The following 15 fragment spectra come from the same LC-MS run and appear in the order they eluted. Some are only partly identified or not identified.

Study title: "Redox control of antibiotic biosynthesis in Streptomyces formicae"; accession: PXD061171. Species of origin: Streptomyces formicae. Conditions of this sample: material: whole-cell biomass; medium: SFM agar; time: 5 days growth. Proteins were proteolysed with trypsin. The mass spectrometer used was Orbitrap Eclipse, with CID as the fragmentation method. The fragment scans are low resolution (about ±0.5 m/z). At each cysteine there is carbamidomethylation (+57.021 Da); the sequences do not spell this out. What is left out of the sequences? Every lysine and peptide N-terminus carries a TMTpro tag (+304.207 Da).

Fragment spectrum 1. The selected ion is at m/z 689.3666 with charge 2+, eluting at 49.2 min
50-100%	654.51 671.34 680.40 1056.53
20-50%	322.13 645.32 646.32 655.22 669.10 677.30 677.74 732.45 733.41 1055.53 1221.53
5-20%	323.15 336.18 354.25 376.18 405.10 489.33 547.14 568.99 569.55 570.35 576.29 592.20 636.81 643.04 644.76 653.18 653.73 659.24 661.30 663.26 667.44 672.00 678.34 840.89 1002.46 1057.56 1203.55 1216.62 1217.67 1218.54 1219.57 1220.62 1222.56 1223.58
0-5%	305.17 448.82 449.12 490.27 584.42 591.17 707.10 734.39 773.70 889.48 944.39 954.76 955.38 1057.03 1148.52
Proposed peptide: no reliable match

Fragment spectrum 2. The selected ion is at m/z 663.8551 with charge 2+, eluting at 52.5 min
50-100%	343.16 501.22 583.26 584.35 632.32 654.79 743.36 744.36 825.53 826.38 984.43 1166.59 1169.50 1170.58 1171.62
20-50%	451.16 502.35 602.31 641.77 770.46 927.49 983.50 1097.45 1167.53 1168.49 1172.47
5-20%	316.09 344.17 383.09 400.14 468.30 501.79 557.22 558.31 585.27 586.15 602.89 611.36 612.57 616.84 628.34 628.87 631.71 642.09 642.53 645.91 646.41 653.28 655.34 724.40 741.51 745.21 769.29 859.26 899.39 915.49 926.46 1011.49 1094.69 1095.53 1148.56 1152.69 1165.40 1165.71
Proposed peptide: YDLETPAGR with an M+1 precursor
Assignment confidence: 99%
Fragment assignments: [(400.14, "y4"), (501.22, "y5 +T"), (743.36, "y7 +LE"), (468.30, "b1 +Y"), (583.26, "b2 +D"), (825.53, "b4 +LE"), (926.46, "b5 +T"), (1094.69, "b7 +PA")]

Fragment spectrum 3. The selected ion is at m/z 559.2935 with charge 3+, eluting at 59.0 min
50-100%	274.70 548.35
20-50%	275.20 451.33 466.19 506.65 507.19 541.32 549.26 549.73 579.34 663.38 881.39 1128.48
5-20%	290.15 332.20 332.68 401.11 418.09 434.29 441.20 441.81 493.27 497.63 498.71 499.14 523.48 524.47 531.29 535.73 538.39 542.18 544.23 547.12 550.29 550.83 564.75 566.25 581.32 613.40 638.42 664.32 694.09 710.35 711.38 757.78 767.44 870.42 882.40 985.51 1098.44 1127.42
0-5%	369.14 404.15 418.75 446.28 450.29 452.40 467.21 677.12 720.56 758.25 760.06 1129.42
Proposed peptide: EFEGNMDPK with an M+1 precursor
Assignment confidence: 98%
Fragment assignments: [(451.33, "y1 +K"), (548.35, "y2 +P"), (274.70, "y2++"), (663.38, "y3 +D"), (332.20, "y3++"), (581.32, "b2 +EF"), (710.35, "b3 +E"), (767.44, "b4 +G"), (881.39, "b5 +N"), (441.20, "b5++"), (506.65, "b6++ +M"), (1127.42, "b7 +D"), (564.75, "b7++"), (531.29, "y2-NH3"), (434.29, "b1 or y1-NH3"), (452.40, "y1 iso1"), (549.26, "y2 iso1"), (664.32, "y3 iso1"), (882.40, "b5 iso1")]

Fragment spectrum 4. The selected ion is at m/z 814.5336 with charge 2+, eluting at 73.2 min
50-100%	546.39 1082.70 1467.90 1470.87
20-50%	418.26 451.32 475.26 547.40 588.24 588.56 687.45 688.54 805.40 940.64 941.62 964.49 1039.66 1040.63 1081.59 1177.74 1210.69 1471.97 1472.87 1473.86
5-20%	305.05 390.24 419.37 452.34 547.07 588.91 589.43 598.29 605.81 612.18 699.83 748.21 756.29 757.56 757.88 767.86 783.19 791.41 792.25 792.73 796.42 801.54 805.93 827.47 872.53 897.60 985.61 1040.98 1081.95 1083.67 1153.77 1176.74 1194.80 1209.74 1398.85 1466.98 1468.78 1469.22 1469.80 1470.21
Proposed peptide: LGAPLAIVHK with an M+1 precursor
Assignment confidence: 99%
Fragment assignments: [(451.32, "y1 +K"), (588.24, "y2 +H"), (687.45, "y3 +V"), (1081.59, "y7"), (1209.74, "y9 +GA"), (418.26, "b1 +L"), (475.26, "b2 +G"), (546.39, "b3 +A"), (827.47, "b6 +PLA"), (940.64, "b7 +I"), (1039.66, "b8 +V"), (1176.74, "b9 +H"), (588.91, "b9++"), (390.24, "a1")]

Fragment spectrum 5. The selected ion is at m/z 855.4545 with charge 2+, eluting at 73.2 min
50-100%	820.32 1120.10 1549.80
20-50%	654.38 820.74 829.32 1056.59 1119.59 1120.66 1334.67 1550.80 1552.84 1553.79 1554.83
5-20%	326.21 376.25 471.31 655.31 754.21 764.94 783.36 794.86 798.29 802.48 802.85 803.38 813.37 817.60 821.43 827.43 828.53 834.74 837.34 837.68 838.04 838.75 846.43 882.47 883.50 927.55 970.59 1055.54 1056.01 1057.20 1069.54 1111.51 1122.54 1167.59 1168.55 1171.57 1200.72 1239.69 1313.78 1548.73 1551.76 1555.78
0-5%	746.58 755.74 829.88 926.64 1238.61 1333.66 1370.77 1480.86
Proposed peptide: AYDEVWVAGPAAR with an M+1 precursor
Assignment confidence: 60%
Fragment assignments: [(471.31, "y5"), (827.43, "y8 +WVA"), (926.64, "y9 +V"), (1055.54, "y10 +E"), (1333.66, "y12 +YD"), (376.25, "b1 +A"), (654.38, "b3 +YD"), (783.36, "b4 +E"), (882.47, "b5 +V"), (1167.59, "b7 +WV"), (1238.61, "b8 +A"), (655.31, "b3 iso1"), (883.50, "b5 iso1")]

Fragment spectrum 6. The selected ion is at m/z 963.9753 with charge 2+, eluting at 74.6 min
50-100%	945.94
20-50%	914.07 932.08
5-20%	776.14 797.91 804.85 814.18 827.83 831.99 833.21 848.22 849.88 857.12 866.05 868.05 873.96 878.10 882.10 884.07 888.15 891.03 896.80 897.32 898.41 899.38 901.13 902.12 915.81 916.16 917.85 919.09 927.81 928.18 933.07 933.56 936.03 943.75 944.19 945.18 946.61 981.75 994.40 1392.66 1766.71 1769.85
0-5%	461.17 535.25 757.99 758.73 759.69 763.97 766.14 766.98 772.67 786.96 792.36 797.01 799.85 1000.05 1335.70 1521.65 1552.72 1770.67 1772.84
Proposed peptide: TEGPEDFSAALEEAR with an M+1 precursor
Assignment confidence: 50%
Fragment assignments: [(535.25, "b2 +TE"), (933.56, "b6")]

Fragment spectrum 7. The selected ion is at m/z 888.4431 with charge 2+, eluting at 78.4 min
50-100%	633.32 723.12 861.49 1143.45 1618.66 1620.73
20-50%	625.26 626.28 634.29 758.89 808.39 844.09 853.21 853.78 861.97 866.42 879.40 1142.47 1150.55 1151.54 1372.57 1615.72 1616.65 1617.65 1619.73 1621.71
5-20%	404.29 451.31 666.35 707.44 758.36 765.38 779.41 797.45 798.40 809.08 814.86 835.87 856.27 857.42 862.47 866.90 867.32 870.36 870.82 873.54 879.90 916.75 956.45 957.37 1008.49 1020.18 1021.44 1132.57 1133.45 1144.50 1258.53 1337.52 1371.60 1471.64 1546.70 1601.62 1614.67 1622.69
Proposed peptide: VNDWTTEWTYR with an M+1 precursor
Assignment confidence: 60%
Fragment assignments: [(625.26, "y4"), (956.45, "y7 +TTE"), (1142.47, "y8 +W"), (1371.60, "y10 +ND"), (404.29, "b1 +V"), (633.32, "b3 +ND"), (1021.44, "b6 +WTT"), (1150.55, "b7 +E"), (1132.57, "b7-H2O"), (634.29, "b3 iso1")]

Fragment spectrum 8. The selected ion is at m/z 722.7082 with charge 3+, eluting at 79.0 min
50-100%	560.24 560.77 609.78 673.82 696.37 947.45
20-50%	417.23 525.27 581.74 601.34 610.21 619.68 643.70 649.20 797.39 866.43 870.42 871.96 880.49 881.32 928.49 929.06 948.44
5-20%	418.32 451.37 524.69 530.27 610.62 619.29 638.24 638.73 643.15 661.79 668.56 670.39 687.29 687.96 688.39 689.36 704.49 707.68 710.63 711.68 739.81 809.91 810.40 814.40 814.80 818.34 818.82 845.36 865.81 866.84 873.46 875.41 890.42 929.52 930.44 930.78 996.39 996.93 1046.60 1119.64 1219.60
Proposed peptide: DTDPFPAAVGDSGTLELR with an M+1 precursor
Assignment confidence: 90%
Fragment assignments: [(417.23, "y3 +ELR"), (530.27, "y4 +L"), (890.42, "y8"), (947.45, "y9 +G"), (1046.60, "y10 +V"), (643.70, "y13++ +PAA"), (880.49, "b5"), (1119.64, "b8 +PAA"), (609.78, "b9++ +V"), (638.24, "b10++ +G"), (818.34, "b14++"), (670.39, "y6-H2O"), (873.46, "y17++ or y8-NH3"), (881.32, "b5 iso1"), (948.44, "y9 iso1")]

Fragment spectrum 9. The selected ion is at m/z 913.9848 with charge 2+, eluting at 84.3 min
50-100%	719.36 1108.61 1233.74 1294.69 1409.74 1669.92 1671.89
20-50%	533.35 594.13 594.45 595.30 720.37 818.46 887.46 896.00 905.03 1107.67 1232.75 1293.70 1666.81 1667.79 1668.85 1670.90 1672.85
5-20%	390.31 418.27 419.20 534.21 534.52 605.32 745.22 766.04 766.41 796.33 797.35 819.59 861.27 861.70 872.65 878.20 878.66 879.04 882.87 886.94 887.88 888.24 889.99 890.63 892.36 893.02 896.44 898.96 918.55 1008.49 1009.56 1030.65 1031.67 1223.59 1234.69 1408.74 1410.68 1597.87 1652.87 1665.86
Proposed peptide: IDADVVLSDSFGGAR with an M+1 precursor
Assignment confidence: 70%
Fragment assignments: [(594.45, "y6"), (796.33, "y8 +SD"), (1008.49, "y10 +VL"), (1107.67, "y11 +V"), (1293.70, "y13 +AD"), (1408.74, "y14 +D"), (418.27, "b1 +I"), (533.35, "b2 +D"), (719.36, "b4 +AD"), (818.46, "b5 +V"), (1030.65, "b7 +VL"), (1232.75, "b9 +SD"), (892.36, "y9-NH3"), (390.31, "a1"), (534.21, "b2 iso1"), (720.37, "b4 iso1"), (819.59, "b5 iso1")]

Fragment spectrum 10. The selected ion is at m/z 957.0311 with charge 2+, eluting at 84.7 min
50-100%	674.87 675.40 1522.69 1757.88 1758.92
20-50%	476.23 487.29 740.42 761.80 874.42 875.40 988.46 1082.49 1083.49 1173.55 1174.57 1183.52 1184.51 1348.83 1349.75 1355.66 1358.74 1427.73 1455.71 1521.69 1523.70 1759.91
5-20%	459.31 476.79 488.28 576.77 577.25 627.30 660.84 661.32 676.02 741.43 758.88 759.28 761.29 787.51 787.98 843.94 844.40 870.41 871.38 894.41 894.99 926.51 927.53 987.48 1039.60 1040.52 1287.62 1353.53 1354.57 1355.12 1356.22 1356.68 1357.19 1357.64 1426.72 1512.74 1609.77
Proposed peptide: PGPALWLGGASDAQLR
Assignment confidence: 90%
Fragment assignments: [(487.29, "y4"), (874.42, "y9"), (987.48, "y10 +L"), (1173.55, "y11 +W"), (459.31, "b2 +PG"), (627.30, "b4 +PA"), (740.42, "b5 +L"), (926.51, "b6 +W"), (1039.60, "b7 +L"), (1426.72, "b12"), (488.28, "y4 iso1"), (741.43, "b5 iso1")]

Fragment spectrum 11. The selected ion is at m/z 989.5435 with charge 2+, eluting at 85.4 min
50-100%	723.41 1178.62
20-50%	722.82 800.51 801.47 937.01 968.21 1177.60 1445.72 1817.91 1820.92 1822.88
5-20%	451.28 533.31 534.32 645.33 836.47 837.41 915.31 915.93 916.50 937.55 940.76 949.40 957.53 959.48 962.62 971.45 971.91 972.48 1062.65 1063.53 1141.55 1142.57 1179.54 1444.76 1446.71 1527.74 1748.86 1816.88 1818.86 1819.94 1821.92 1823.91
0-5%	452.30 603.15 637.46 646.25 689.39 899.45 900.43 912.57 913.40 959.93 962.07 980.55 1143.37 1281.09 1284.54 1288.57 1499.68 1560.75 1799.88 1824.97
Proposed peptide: LDFRPEDYWK with an M+1 precursor
Assignment confidence: 98%
Fragment assignments: [(451.28, "y1 +K"), (637.46, "y2 +W"), (800.51, "y3 +Y"), (1141.55, "y6 +PED"), (1444.76, "y8 +FR"), (722.82, "y8++"), (533.31, "b2 +LD"), (836.47, "b4 +FR"), (1062.65, "b6 +PE"), (1177.60, "b7 +D"), (916.50, "b5-NH3"), (452.30, "y1 iso1"), (534.32, "b2 iso1")]

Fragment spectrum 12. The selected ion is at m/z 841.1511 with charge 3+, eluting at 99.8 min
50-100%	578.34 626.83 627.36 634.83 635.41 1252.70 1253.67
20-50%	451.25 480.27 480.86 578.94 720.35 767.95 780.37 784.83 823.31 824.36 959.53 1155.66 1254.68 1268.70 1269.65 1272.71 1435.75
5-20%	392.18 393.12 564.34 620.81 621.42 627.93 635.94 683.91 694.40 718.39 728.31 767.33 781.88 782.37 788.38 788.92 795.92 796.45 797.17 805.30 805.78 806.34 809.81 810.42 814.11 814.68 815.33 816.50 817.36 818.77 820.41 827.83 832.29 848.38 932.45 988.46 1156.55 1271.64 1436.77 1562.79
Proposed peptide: TSLHTDPVLPPGVDTVLSVLR with an M+1 precursor
Assignment confidence: 45%
Fragment assignments: [(1252.70, "y12"), (626.83, "y12++"), (781.88, "y15++ +PVL"), (959.53, "b6"), (480.27, "b6++"), (1268.70, "b9 +PVL"), (634.83, "b9++"), (810.42, "b13++"), (578.34, "a3 or y11++"), (1155.66, "b8 or y11"), (1269.65, "b9 iso1")]

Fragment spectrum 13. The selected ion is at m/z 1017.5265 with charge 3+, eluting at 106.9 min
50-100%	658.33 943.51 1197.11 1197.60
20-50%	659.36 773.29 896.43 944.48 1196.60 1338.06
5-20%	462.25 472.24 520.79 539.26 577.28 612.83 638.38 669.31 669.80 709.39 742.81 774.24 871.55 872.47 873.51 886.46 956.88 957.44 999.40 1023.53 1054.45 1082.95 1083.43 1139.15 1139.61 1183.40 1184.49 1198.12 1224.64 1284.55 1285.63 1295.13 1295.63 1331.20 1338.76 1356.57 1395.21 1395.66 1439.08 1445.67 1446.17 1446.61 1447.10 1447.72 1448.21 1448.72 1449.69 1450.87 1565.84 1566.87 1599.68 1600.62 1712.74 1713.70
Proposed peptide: AYVAYAPLAILDEATCHLDPVAESR with an M+1 precursor
Assignment confidence: 99%
Fragment assignments: [(462.25, "y4"), (658.33, "y6 +PV"), (773.29, "y7 +D"), (886.46, "y8 +L"), (1023.53, "y9 +H"), (1183.40, "y10 +C"), (1284.55, "y11 +T"), (742.81, "y13++ +EA"), (1599.68, "y14 +D"), (1712.74, "y15 +L"), (1338.06, "y24++"), (539.26, "b2 +AY"), (638.38, "b3 +V"), (709.39, "b4 +A"), (872.47, "b5 +Y"), (943.51, "b6 +A"), (472.24, "b6++"), (520.79, "b7++ +P"), (577.28, "b8++ +L"), (1224.64, "b9 +A"), (612.83, "b9++"), (1450.87, "b11 +IL"), (1565.84, "b12 +D"), (1139.15, "b18++"), (1196.60, "b19++ +D"), (1295.13, "b21++ +PV"), (1395.21, "b23++ +AE"), (1197.60, "y22-H2O++"), (659.36, "y6 iso1"), (774.24, "y7 iso1"), (873.51, "b5 iso1"), (944.48, "b6 iso1"), (1285.63, "y11 iso1"), (1566.87, "b12 iso1"), (1713.70, "y15 iso1")]

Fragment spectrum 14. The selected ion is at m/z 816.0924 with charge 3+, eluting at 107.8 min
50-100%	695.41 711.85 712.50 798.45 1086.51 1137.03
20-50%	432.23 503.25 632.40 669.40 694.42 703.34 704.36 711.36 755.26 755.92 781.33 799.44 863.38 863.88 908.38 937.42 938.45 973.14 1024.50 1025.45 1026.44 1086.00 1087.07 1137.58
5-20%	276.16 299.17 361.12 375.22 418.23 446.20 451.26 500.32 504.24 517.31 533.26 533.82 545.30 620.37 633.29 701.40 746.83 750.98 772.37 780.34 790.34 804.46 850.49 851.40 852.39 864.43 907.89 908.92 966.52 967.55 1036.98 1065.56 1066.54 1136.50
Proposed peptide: TTINTMVDQLSSFAEQVTR with an M+1 precursor
Assignment confidence: 90%
Fragment assignments: [(276.16, "y2 +TR"), (375.22, "y3 +V"), (503.25, "y4 +Q"), (632.40, "y5 +E"), (703.34, "y6 +A"), (850.49, "y7 +F"), (937.42, "y8 +S"), (1024.50, "y9 +S"), (1137.58, "y10 +L"), (620.37, "b3 +TTI"), (966.52, "b6 +NTM"), (1065.56, "b7 +V"), (711.85, "b10++ +DQL"), (755.26, "b11++ +S"), (798.45, "b12++ +S"), (1086.00, "b17++")]

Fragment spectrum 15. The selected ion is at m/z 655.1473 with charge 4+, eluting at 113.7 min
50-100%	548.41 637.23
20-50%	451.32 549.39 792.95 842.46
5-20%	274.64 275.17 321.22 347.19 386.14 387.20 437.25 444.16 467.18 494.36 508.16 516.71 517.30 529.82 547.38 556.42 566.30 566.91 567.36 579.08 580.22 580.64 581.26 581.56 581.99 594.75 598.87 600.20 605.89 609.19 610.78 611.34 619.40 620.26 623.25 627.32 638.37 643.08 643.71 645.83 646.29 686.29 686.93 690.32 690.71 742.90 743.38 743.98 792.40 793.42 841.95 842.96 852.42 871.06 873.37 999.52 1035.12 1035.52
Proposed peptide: AQILSGLADVVLVVGADAAPK with an M+2 precursor
Assignment confidence: 90%
Fragment assignments: [(451.32, "y1 +K"), (548.41, "y2 +P"), (274.64, "y2++"), (619.40, "y3 +A"), (690.32, "y4 +A"), (566.30, "y9++"), (623.25, "y10++ +L"), (637.23, "b10++"), (742.90, "b12++ +VL"), (792.95, "b13++ +V"), (549.39, "y2 iso1")]